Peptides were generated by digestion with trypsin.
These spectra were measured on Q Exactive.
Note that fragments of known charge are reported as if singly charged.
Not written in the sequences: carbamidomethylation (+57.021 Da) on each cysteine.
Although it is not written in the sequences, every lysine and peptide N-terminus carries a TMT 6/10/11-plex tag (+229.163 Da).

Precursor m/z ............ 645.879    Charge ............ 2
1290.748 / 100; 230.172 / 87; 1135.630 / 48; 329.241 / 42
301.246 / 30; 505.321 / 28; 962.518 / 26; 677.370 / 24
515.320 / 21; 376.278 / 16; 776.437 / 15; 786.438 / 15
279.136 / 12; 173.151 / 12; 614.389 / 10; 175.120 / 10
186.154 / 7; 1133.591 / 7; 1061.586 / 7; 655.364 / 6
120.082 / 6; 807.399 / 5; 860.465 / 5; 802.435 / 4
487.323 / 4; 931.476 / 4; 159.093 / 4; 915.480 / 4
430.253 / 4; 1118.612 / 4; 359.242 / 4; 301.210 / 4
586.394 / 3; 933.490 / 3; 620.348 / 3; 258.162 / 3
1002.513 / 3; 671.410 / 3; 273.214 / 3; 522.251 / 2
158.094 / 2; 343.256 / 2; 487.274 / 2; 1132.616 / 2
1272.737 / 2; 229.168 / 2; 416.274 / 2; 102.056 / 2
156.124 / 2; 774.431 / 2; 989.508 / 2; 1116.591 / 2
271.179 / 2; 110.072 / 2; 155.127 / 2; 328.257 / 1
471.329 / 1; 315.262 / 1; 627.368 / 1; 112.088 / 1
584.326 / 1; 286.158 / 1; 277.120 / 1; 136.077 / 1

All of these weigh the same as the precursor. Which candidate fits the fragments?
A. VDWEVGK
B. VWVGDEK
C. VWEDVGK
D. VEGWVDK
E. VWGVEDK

Option B, VWVGDEK. b and y ions with a match: 4 for A, 12 for B, 6 for C, 5 for D and 8 for E.

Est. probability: 99%
Fragment annotation: Imm-E (102.056), Imm-W (159.093), whole tag (230.172), a1+ (301.246), b1+ (329.241), y1+ (376.278), a2+ (487.323), y2+ (505.321), b2+ (515.320), a3+ (586.394), b3+ (614.389), y3+ (620.348), b4+ (671.410), y4+ (677.370), y5+ (776.437), b5+ (786.438), b6+ (915.480), y6+ (962.518), prec+ (1290.748)